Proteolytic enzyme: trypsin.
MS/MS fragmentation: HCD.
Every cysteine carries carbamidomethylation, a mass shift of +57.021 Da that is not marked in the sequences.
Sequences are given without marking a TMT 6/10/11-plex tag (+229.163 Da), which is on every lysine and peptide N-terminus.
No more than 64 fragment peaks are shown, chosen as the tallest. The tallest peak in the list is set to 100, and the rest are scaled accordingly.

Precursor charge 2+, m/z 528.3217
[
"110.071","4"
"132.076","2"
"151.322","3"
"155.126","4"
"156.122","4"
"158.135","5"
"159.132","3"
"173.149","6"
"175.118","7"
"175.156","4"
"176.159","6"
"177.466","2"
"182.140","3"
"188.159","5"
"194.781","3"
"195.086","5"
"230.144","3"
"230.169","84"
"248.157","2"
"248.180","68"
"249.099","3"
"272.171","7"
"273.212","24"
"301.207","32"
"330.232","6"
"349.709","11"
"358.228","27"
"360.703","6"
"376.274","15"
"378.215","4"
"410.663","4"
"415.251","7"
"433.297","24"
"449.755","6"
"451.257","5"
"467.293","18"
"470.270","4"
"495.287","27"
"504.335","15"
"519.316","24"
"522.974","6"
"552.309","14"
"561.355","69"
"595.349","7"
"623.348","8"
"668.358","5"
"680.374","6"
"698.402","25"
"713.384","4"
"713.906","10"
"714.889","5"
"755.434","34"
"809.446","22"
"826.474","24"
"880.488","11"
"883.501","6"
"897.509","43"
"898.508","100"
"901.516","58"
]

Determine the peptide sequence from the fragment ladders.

Precursor: m/z 528.3217; charge: 2+; neutral mass: 1054.629 Da.

The y ions, taken from the C-terminus, build up from water plus a proton (19.018):
y1 376.274: +357.256 = K(+229.16)
y2 433.297: +57.023 = G
y3 504.335: +71.038 = A
y4 561.355: +57.020 = G
y6 755.434: +194.079 = a gap that may be G + H (this step gives no order)
Difference between MH+ and the last y ion: 300.20 = A with the terminal +229.16

b series (read from the N-terminus; start 1.007, a proton):
b1 301.207: +300.200 = A with the terminal +229.16
b2 358.228: +57.021 = G
b3 495.287: +137.059 = H
b4 552.309: +57.022 = G
b5 623.348: +71.039 = A
b6 680.374: +57.026 = G
Gap from the last b ion to MH+ - H2O: 357.25 = K(+229.16)

Record: peptide AGHGAGK, matched; mass 1054.629 Da, calculated.

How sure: near certain
Assigned peaks:
230.169: intact tag
561.355: y4
755.434: y6
301.207: b1
358.228: b2
495.287: b3
433.297: y2
273.212: a1
519.316: parent-H2O(2+)
467.293: a3
376.274: y1
504.335: y3
552.309: b4
349.709: y5(2+)
623.348: b5
595.349: a5
330.232: a2
680.374: b6
195.086: int(GH)
110.071: H immonium